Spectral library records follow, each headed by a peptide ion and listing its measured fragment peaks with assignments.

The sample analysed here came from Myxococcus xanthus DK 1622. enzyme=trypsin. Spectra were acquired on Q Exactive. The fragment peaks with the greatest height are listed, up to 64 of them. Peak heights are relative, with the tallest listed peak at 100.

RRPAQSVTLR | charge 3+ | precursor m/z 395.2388
84.045	42	imm Q-NH3
84.081	50	?
86.097	75	imm L/I
87.056	18	?
101.071	64	imm Q
102.055	6	?
104.053	26	?
110.072	78	?
112.087	13	imm R-NH3
115.051	18	?
115.087	7	?
116.071	8	?
120.081	26	?
129.066	19	?
129.102	40	?
130.087	19	?
136.076	26	?
141.066	8	?
141.102	6	?
147.113	21	?
154.050	6	?
157.108	17	b2++
158.092	23	y1-NH3
171.113	5	?
175.119	100	y1
181.109	5	?
185.104	5	?
189.087	7	?
193.097	7	?
197.123	6	b3-NH3++
209.103	12	?
241.152	7	b4++
245.162	29	?
254.161	7	int RP
288.203	6	y2
291.186	14	?
296.183	21	b2-NH3
331.181	6	?
348.699	20	b6++
361.676	11	?
380.566	15	?
384.236	7	?
389.250	41	y3
389.564	24	p-NH3+++
398.235	8	b7++
401.215	7	?
426.746	17	?
434.760	19	?
439.752	19	b8-H2O++
448.756	48	b8++
464.271	24	b4-NH3
481.298	6	b4
488.318	15	y4
491.303	17	?
505.299	6	b9++
514.303	14	y9++
562.827	29	?
574.294	7	?
575.353	30	y5
585.295	7	?
601.341	17	?
679.371	5	b6-NH3
686.380	5	y6-NH3
703.413	7	y6
Est. probability: 0.99

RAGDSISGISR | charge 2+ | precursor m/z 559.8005
84.045	12	?
84.082	7	?
86.097	93	imm L/I
101.072	21	?
102.056	9	?
105.066	10	?
110.072	17	?
112.087	19	imm R-NH3
115.087	13	?
116.071	7	?
124.076	10	?
129.103	12	?
130.061	7	?
136.076	6	?
147.113	5	?
152.071	8	?
157.109	15	y1-H2O
158.093	15	y1-NH3
175.119	65	y1
183.125	6	?
185.165	91	?
187.108	7	?
199.071	6	?
209.104	7	?
213.125	11	?
213.160	30	?
216.098	16	?
230.114	6	?
241.082	8	?
241.118	6	?
245.125	23	y2-NH3
274.187	11	?
284.161	16	?
303.179	7	?
304.161	13	?
312.156	6	?
328.209	7	?
383.166	10	b4-NH3
400.194	59	b4
433.208	6	?
519.288	6	y5
521.258	6	?
530.278	6	?
542.283	8	?
544.793	8	?
550.795	38	p-H2O++
551.288	100	p-NH3++
600.310	5	b6
633.325	7	?
690.341	34	?
719.405	56	y7
731.399	12	?
735.311	7	?
744.364	19	b8
806.348	16	?
818.403	9	?
829.455	10	a9
857.446	12	b9
877.378	11	?
891.463	9	?
905.432	66	?
944.477	9	b10
962.491	18	y10
1059.544	9	?
Est. probability: 0.99

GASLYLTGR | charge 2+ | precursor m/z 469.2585
70.066	40	?
72.082	52	?
74.061	9	imm T
84.045	6	?
84.082	12	?
86.097	100	imm L/I
87.056	6	?
101.071	23	a2
102.055	8	?
104.053	13	?
110.072	19	?
112.087	4	imm R-NH3
120.081	38	?
129.066	21	b2
129.102	17	?
130.086	4	?
136.076	18	imm Y
143.118	8	?
147.113	9	?
155.118	7	?
157.134	21	?
158.092	6	y1-NH3
159.077	4	int AS
169.133	8	?
171.076	7	?
171.113	5	?
173.128	31	int SL-CO
175.119	27	y1
183.149	5	?
185.129	9	?
197.128	4	int LT-H2O
198.059	5	?
198.087	13	b3-H2O
201.124	12	int SL
207.113	37	?
211.144	5	?
215.140	3	int LT
216.098	24	b3
232.140	7	y2
233.165	10	?
235.108	4	?
235.119	4	?
249.160	7	int LY-CO
258.109	4	?
277.155	5	int LY
283.177	15	?
301.187	5	a4
311.172	8	b4-H2O
329.184	3	b4
333.188	18	y3
419.240	7	?
425.261	4	?
446.272	43	y4
478.209	4	?
517.299	7	?
559.350	7	?
609.335	66	y5
625.375	7	?
660.404	4	?
676.319	10	?
703.396	10	?
722.419	9	y6
754.422	11	?
809.454	8	y7
Est. probability: 0.99